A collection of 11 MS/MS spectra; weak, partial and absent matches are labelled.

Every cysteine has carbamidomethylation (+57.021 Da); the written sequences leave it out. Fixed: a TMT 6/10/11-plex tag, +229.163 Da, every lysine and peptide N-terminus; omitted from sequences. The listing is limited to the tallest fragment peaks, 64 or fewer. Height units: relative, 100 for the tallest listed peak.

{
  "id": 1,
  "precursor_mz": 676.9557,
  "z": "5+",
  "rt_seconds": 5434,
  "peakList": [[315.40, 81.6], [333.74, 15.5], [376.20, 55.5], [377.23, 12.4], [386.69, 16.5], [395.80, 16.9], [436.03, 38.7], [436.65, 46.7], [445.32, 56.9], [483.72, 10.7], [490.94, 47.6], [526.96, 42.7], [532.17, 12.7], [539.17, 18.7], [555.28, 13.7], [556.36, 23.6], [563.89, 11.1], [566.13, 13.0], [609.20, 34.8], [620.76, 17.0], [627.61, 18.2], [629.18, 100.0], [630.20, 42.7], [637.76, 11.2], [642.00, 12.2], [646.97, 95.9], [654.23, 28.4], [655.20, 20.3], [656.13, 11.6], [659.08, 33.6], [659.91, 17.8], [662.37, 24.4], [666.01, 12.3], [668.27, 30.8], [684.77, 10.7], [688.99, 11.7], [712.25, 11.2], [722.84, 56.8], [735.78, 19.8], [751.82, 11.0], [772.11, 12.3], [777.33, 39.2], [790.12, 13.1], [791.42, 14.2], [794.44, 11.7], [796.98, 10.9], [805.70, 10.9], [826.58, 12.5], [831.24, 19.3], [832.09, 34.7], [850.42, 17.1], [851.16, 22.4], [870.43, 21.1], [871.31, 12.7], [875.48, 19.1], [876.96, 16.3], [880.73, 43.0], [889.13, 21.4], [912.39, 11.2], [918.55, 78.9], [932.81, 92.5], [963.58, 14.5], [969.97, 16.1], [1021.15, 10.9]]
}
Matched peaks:
  376.20 y_1
  377.23 y_1 isotope
  532.17 y_3
  629.18 y_4
  630.20 y_4 isotope
  688.99 b_5
  790.12 b_6
  805.70 b_14 2+
  889.13 b_7
Best hit: SSVGETVYGGSDELSDDITQQQLLPGVK
Reliability: fairly confident
Other possibilities: none found
Precursor error: +0.6 ppm
Observed mass: 3379.742 Da

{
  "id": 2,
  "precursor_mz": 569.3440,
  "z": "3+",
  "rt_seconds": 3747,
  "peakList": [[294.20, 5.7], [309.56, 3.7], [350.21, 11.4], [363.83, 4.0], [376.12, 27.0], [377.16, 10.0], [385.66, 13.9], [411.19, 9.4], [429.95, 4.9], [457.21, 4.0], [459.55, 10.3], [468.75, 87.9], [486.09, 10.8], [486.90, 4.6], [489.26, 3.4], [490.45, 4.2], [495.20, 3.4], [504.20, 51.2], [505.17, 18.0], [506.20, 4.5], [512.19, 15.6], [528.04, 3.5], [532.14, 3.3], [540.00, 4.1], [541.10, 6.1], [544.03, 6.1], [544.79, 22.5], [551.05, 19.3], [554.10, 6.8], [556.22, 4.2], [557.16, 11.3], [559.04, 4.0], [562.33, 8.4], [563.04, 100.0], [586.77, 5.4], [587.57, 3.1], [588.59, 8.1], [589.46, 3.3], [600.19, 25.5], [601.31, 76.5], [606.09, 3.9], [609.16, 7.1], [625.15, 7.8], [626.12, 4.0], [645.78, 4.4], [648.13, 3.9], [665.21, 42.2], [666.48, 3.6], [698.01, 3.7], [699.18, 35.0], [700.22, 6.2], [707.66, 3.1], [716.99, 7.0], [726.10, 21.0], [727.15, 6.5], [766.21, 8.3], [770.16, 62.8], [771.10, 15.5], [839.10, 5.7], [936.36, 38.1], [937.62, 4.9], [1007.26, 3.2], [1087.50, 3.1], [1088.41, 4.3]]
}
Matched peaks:
  350.21 b_5 2+
  385.66 b_6 2+
  411.19 y_3
  459.55 y_8-H2O 2+
  468.75 y_8 2+
  504.20 y_9 2+
  512.19 y_4
  541.10 b_9 2+
  544.79 y_10-H2O 2+
  563.04 precursor-H2O 3+
  600.19 b_4
  625.15 y_5
  626.12 y_5 isotope
  645.78 y_12 2+
  699.18 b_5
  700.22 b_5 isotope
  726.10 y_6
  727.15 y_6 isotope
  766.21 b_13 2+
  770.16 b_6
  771.10 b_6 isotope
  936.36 y_8
Best hit: ADLAVAPLTITHVR
Reliability: confident
Other possibilities: none found
Precursor error: +0.7 ppm
Observed mass: 1705.010 Da

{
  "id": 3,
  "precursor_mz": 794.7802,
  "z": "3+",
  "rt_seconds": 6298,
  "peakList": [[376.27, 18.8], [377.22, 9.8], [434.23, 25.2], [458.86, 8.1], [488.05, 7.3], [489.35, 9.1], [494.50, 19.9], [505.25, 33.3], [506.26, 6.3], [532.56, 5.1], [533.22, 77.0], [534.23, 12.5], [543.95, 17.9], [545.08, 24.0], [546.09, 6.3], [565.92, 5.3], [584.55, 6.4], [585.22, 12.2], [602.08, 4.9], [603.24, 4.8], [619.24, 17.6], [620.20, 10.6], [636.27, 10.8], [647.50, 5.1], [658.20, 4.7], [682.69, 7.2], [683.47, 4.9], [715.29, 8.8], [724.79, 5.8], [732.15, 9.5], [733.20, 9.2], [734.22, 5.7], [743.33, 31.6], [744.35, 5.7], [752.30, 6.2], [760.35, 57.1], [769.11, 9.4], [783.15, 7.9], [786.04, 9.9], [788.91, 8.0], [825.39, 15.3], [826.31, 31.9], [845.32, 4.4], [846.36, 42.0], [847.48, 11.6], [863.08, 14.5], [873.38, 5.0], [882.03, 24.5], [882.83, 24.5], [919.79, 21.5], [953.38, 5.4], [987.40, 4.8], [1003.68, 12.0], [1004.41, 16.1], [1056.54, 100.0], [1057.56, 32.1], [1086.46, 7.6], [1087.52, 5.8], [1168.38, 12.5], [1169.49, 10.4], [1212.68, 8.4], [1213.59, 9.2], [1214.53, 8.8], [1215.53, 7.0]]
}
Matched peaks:
  488.05 y_4
  494.50 b_7 2+
  545.08 y_5
  546.09 y_5 isotope
  585.22 y_11 2+ or b_3-H2O
  647.50 b_10-H2O 2+
  658.20 y_6
  788.91 precursor-H2O 3+
  826.31 y_16 2+
  863.08 b_14 2+
  919.79 b_15 2+
  1003.68 y_19 2+
Best hit: FILEAIAVQPGDQLLGPESR
Reliability: confident
Other possibilities: none found
Precursor error: +1.3 ppm
Observed mass: 2381.319 Da

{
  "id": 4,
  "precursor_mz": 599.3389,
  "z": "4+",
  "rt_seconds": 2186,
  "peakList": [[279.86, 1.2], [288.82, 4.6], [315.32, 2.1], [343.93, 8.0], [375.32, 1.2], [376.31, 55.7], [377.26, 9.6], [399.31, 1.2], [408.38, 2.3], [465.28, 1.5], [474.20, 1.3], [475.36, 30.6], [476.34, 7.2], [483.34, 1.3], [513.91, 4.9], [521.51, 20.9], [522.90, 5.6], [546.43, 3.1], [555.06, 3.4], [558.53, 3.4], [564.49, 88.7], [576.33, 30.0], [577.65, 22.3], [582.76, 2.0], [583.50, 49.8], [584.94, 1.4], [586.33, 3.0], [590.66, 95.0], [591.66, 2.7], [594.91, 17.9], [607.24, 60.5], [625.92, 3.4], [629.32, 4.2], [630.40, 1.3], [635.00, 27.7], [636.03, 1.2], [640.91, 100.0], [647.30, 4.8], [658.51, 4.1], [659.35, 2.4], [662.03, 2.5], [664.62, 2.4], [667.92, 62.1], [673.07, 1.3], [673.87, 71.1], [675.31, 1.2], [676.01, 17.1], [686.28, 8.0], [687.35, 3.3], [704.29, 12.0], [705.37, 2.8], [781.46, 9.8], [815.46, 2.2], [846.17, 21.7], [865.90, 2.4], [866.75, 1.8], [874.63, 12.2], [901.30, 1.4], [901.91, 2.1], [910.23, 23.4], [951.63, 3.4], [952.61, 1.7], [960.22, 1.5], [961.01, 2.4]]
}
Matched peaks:
  288.82 y_3 2+
  376.31 y_1
  377.26 y_1 isotope
  475.36 y_2
  476.34 y_2 isotope
  521.51 b_10 3+
  522.90 y_8 2+
  564.49 b_11 3+
  576.33 y_3
  583.50 b_12 3+
  594.91 precursor-H2O 4+
  607.24 b_13 3+
  629.32 y_4-H2O
  630.40 y_4-H2O isotope
  640.91 b_14 3+
  647.30 y_4
  673.87 b_15 3+
  676.01 b_8 2+
  704.29 y_5
  705.37 y_5 isotope
  781.46 b_10 2+
  815.46 y_6-H2O
  846.17 b_11 2+
  874.63 b_12 2+
  910.23 b_13 2+
Best hit: RKGEGYSNPNEGATVK
Reliability: confident
Other possibilities: none found
Precursor error: -0.3 ppm
Observed mass: 2393.326 Da

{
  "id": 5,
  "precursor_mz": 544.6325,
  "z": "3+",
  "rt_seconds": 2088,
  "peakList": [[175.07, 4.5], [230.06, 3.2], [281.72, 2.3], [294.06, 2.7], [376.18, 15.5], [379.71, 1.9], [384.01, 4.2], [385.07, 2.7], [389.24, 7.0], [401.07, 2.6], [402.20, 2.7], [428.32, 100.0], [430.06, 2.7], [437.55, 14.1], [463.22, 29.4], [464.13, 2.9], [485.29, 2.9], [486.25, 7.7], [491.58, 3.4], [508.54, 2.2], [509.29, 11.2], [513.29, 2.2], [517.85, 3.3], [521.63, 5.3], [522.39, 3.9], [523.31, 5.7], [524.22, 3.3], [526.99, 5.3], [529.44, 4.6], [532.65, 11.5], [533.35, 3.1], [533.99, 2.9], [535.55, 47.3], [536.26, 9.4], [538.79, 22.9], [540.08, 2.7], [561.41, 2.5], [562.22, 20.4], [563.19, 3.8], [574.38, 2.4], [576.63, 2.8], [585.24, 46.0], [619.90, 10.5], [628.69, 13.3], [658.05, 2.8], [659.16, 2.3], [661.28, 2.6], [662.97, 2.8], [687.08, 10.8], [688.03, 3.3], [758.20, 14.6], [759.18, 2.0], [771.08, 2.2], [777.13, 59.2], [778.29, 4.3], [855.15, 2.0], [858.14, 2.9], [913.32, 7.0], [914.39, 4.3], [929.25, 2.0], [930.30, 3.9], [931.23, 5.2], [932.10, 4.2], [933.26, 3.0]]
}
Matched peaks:
  376.18 y_1
  428.32 y_6 2+
  437.55 b_6 2+
  463.22 y_2
  464.13 y_2 isotope
  485.29 y_7 2+
  535.55 b_8 2+
  538.79 precursor-H2O 3+
  562.22 y_3
  563.19 y_3 isotope
  585.24 b_9 2+
  619.90 b_10-H2O 2+
  628.69 b_10 2+
  661.28 y_4
  777.13 b_5
  778.29 b_5 isotope
Best hit: SGCENPPVVSK
Reliability: confident
Other possibilities: none found
Precursor error: +0.1 ppm
Observed mass: 1630.876 Da

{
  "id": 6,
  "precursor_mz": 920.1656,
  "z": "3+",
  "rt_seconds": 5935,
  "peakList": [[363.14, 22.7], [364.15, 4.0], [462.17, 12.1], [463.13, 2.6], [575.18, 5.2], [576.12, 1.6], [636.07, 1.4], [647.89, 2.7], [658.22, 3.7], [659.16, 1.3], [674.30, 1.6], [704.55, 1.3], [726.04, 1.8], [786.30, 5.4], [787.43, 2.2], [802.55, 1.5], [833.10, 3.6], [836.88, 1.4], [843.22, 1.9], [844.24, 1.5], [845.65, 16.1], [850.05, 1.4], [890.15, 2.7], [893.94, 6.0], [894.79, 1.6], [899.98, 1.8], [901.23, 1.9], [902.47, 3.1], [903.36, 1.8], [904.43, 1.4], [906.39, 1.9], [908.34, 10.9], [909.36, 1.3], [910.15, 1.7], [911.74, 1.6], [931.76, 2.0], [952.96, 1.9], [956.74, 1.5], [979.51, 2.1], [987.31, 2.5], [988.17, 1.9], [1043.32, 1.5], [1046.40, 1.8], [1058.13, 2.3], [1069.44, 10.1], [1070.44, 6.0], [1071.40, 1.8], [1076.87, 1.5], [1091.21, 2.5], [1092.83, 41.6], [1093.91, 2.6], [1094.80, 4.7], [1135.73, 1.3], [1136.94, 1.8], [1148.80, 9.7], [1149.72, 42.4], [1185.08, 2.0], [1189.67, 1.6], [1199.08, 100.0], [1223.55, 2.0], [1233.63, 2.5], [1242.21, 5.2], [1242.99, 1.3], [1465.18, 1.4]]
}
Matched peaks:
  363.14 y_3
  364.15 y_3 isotope
  462.17 y_4
  463.13 y_4 isotope
  575.18 y_5
  576.12 y_5 isotope
  647.89 b_11 2+
  658.22 b_4
  659.16 b_4 isotope
  786.30 b_5
  787.43 b_5 isotope
  833.10 b_14 2+
  845.65 y_15 2+
  987.31 y_18 2+
  1069.44 b_8
  1070.44 b_8 isotope
  1092.83 b_18 2+
  1148.80 b_19 2+ or y_21-H2O 2+
  1199.08 b_20 2+
  1242.21 b_21 2+
Best hit: ITTIQGPEPGALQEYEQVLVSTR
Reliability: confident
Other possibilities: none found
Precursor error: -0.1 ppm
Observed mass: 2757.475 Da

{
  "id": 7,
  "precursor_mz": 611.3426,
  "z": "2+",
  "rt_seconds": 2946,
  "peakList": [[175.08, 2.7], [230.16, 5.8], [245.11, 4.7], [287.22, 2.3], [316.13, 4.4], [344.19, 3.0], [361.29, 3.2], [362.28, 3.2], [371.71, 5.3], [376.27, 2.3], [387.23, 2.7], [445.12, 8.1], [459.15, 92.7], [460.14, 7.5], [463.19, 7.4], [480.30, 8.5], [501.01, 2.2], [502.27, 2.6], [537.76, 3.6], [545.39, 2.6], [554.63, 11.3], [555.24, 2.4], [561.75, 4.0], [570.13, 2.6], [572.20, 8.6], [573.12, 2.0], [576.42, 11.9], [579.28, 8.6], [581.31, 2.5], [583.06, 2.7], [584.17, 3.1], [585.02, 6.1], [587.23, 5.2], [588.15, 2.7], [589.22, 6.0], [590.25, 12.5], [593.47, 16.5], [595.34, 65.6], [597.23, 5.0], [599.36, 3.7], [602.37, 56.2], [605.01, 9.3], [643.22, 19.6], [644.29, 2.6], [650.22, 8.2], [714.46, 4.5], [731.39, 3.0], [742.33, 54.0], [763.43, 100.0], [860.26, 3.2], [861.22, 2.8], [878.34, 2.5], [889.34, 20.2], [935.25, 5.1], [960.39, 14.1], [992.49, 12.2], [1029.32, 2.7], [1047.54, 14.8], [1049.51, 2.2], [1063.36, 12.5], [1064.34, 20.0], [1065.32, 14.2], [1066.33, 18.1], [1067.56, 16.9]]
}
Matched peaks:
  175.08 y_1
  245.11 y_2-NH3
  287.22 b_1
  344.19 b_2
  459.15 b_3
  460.14 b_3 isotope
  463.19 y_4-NH3
  480.30 y_4
  572.20 b_4
  573.12 b_4 isotope
  579.28 y_5
  602.37 precursor-H2O 2+
  643.22 b_5
  644.29 b_5 isotope
  650.22 y_6
  742.33 b_6
  763.43 y_7
  878.34 y_8
  889.34 b_7
  960.39 b_8
  1029.32 b_9-H2O
  1047.54 b_9
Best hit: GGDIAVFASR
Reliability: confident
Other possibilities: none found
Precursor error: -0.8 ppm
Observed mass: 1220.671 Da

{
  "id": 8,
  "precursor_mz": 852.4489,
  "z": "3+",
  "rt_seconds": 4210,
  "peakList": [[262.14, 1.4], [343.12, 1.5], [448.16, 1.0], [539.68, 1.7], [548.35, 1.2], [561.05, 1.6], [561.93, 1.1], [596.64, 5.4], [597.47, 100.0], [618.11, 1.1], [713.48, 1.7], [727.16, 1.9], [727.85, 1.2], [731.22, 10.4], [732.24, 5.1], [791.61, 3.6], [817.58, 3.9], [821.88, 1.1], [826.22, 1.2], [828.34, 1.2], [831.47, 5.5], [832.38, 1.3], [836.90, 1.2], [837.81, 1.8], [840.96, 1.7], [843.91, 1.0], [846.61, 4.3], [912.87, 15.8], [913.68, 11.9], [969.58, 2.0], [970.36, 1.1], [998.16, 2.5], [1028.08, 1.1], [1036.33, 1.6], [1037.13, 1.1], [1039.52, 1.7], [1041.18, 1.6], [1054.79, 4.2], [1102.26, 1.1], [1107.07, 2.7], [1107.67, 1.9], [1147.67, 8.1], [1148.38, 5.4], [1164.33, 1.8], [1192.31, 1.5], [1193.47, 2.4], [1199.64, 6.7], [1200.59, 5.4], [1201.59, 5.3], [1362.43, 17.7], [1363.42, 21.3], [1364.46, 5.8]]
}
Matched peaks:
  597.47 b_6 2+
  731.22 y_7
  732.24 y_7 isotope
  791.61 b_9 2+
  912.87 b_11 2+
  969.58 b_12 2+
  998.16 b_13 2+
  1054.79 b_14 2+
  1107.07 y_17 2+
  1147.67 b_16 2+
  1193.47 b_6
  1362.43 y_12
Best hit: LCAFKDPYQQDLGIGESR
Reliability: confident
Other possibilities: none found
Precursor error: -0.3 ppm
Observed mass: 2554.325 Da

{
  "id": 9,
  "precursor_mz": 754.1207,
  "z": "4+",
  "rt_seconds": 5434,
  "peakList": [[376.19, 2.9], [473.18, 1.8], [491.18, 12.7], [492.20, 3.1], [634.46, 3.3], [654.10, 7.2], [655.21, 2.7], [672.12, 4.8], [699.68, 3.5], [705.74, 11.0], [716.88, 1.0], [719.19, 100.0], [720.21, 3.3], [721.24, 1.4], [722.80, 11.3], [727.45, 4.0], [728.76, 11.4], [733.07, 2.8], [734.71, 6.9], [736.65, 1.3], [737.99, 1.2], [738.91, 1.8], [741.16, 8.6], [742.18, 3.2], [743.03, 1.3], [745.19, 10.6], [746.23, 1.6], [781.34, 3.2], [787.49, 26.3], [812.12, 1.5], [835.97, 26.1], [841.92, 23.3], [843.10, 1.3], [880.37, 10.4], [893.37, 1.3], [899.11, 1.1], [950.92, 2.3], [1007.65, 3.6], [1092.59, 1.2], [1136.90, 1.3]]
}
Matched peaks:
  376.19 y_1
  491.18 y_2
  492.20 y_2 isotope
  654.10 y_3
  655.21 y_3 isotope
  705.74 b_16 3+
  728.76 b_17-H2O 3+
  734.71 b_17 3+
  741.16 y_4
  742.18 y_4 isotope
  787.49 b_19 3+
  835.97 b_12 2+
  841.92 b_20 3+
  880.37 b_21 3+
  950.92 b_14 2+
  1007.65 b_15 2+
Best hit: RDAEAHPWLSDYDDLTSASYDK
Reliability: fairly confident
Other possibilities: none found
Precursor error: +1.0 ppm
Observed mass: 3012.454 Da

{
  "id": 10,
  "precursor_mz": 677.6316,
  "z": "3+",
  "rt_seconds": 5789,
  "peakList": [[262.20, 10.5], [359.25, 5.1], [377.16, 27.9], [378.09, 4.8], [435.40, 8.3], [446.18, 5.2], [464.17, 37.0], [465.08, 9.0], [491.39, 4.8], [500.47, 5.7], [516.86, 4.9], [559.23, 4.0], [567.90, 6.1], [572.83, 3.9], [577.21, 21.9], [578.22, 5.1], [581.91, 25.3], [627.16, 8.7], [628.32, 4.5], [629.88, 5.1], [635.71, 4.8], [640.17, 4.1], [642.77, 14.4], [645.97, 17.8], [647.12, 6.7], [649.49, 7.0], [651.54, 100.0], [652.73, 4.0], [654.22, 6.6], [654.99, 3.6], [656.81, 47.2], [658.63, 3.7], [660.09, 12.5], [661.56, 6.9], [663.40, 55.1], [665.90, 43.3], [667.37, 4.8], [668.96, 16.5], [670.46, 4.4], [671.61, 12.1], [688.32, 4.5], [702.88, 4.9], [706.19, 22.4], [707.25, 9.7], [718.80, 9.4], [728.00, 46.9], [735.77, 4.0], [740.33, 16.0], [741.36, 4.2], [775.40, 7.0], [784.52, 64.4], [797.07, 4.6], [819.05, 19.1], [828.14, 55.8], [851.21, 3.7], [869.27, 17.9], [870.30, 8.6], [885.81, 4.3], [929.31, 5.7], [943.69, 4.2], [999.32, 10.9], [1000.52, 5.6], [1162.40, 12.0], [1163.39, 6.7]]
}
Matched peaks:
  262.20 y_2
  377.16 y_3
  378.09 y_3 isotope
  435.40 y_7 2+
  446.18 y_4-H2O
  464.17 y_4
  465.08 y_4 isotope
  516.86 y_8 2+
  559.23 y_5-H2O
  577.21 y_5
  578.22 y_5 isotope
  581.91 b_8 2+
  627.16 b_3
  628.32 b_3 isotope
  645.97 y_11 2+
  654.22 b_9-H2O 2+
  663.40 b_9 2+
  671.61 precursor-H2O 3+
  688.32 y_6-H2O
  702.88 y_12 2+
  706.19 y_6
  707.25 y_6 isotope
  718.80 b_10-H2O 2+
  728.00 b_10 2+
  740.33 b_4
  741.36 b_4 isotope
  784.52 b_11 2+
  819.05 b_12-H2O 2+
  828.14 b_12 2+
  869.27 y_7
  870.30 y_7 isotope
  999.32 b_7
  1000.52 b_7 isotope
  1162.40 b_8
  1163.39 b_8 isotope
Best hit: ST(ph)ELGSDYYELSDSR
Reliability: tentative
Other possibilities: S(ph)TELGSDYYELSDSR, doubtful
Observed mass: 2029.873 Da

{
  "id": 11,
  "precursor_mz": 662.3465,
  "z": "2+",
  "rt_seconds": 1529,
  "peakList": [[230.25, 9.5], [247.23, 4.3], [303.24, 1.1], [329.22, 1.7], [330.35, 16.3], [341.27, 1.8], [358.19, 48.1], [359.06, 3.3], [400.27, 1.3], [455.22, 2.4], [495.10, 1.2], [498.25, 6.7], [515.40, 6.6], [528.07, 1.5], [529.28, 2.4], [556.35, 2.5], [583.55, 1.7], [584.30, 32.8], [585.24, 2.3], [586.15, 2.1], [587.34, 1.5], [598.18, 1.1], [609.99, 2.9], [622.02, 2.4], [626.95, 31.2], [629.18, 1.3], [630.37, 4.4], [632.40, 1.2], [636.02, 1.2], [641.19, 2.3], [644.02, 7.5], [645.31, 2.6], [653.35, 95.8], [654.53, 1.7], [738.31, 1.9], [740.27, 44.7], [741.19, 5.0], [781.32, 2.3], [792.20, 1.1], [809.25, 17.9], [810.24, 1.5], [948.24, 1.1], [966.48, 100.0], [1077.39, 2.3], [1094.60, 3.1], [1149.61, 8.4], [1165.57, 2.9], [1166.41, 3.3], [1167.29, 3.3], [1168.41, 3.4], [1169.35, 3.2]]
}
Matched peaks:
  330.35 a_1
  358.19 b_1
  359.06 b_1 isotope
  455.22 b_2
  498.25 y_5-NH3
  515.40 y_5
  556.35 a_3
  584.30 b_3
  585.24 b_3 isotope
  653.35 precursor-H2O 2+
  740.27 y_8
  741.19 y_8 isotope
  781.32 a_6
  809.25 b_6
  810.24 b_6 isotope
  966.48 y_10
  1149.61 b_10
Best hit: QPEPGAPGGER
Reliability: confident
Other possibilities: none found
Precursor error: +0.2 ppm
Observed mass: 1322.678 Da

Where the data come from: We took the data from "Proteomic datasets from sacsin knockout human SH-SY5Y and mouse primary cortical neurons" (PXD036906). The sample originates from Mus musculus. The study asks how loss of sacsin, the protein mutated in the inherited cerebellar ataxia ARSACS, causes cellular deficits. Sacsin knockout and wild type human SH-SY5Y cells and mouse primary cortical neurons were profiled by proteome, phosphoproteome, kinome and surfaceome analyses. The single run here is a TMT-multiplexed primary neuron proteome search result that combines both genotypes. Proteins were cut into peptides with trypsin. Fragmentation used: CID. Expect fragment mass errors of up to 0.5 m/z.